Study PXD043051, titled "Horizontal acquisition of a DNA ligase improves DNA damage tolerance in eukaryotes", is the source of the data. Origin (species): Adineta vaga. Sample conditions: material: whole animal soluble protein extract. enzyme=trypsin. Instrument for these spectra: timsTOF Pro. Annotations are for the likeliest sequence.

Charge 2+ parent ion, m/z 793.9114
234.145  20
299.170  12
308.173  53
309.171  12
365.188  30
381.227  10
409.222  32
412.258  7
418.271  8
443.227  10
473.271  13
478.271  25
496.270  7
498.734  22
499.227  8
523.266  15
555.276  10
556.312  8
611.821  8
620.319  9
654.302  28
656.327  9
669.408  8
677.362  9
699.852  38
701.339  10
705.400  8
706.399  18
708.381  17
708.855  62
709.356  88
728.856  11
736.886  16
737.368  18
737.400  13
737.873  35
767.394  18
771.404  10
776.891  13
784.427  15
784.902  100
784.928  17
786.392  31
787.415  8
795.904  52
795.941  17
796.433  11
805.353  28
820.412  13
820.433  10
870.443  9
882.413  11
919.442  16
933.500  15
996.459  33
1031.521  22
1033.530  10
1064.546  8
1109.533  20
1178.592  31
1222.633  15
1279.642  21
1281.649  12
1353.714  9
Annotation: 234.145 -> y(2) +SK, 365.188 -> y(3) +M, 478.271 -> y(4) +L, 705.400 -> y(6) +NI, 820.433 -> y(7) +D, 933.500 -> y(8) +L, 1064.546 -> y(9) +M, 1178.592 -> y(11) +GG, 1279.642 -> y(12) +T, 708.855 -> y(13)++ +H, 737.368 -> y(14)++ +G, 308.173 -> b(3) +IGH, 409.222 -> b(4) +T, 523.266 -> b(6) +GG, 654.302 -> b(7) +M, 767.394 -> b(8) +L, 882.413 -> b(9) +D, 996.459 -> b(10) +N, 498.734 -> b(10)++, 1109.533 -> b(11) +I, 555.276 -> b(11)++, 1222.633 -> b(12) +L, 611.821 -> b(12)++, 699.852 -> y(13)-H2O++, 728.856 -> y(14)-NH3++, 381.227 -> a(4), 784.902 -> p-H2O++, 709.356 -> y(13)++ isotope
Sequence: IGHTGGMLDNILMSK
How sure: 0.99
Matched intensity: 59% | Cleavages seen: 12 of 14